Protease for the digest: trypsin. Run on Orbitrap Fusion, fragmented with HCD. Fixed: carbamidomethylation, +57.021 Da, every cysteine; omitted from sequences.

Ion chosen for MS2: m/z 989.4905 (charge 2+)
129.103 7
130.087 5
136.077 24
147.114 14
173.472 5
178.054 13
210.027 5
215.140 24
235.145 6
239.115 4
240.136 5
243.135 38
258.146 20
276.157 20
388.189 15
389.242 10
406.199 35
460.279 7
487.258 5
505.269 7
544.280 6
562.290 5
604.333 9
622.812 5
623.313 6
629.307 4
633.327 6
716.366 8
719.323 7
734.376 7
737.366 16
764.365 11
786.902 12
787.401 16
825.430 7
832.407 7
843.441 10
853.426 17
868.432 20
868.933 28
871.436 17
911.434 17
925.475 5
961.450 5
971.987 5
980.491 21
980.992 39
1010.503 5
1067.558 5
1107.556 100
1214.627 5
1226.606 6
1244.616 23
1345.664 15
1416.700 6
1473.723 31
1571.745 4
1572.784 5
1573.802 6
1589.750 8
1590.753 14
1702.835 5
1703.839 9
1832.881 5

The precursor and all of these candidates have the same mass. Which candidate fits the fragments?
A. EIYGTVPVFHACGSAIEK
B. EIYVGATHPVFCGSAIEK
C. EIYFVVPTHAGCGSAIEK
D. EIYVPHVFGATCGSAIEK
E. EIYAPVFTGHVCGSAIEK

Candidate B: EIYVGATHPVFCGSAIEK.

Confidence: 99%
Ion assignments: 1107.556 -> y10 | 980.992 -> precursor-NH3²⁺ | 243.135 -> b2 | 406.199 -> b3 | 1473.723 -> y14 | 868.933 -> y16²⁺ M+1 | 136.077 -> imm. Y | 215.140 -> a2 | 1244.616 -> y11 | 980.491 -> precursor-H2O²⁺ | 868.432 -> y16²⁺ | 276.157 -> y2 | 258.146 -> y2-H2O | 871.436 -> b8 | 853.426 -> b8-H2O | 911.434 -> y8 | 787.401 -> y15²⁺ M+1 | 737.366 -> y14²⁺ | 388.189 -> b3-H2O | 1345.664 -> y12 | 147.114 -> y1 | 1590.753 -> b15 M+1 | 786.902 -> y15²⁺ | 764.365 -> y7 | 843.441 -> a8 | 389.242 -> y3 | 1703.839 -> b16 M+1 | 604.333 -> y6 | 1589.750 -> b15 | 716.366 -> b7-H2O | 129.103 -> y1-H2O | 734.376 -> b7 | 505.269 -> b4 | 460.279 -> y4 | 633.327 -> b6 | 1416.700 -> y13 | 623.313 -> y11²⁺ M+1 | 1226.606 -> y11-H2O | 544.280 -> b5-H2O | 130.087 -> y1-NH3 | 487.258 -> b4-H2O | 1067.558 -> b10 | 1702.835 -> b16 | 622.812 -> y11²⁺ | 1572.784 -> y15 | 1214.627 -> b11 | 1010.503 -> y9 | 562.290 -> b5 | 1571.745 -> b15-H2O | 239.115 -> int. TH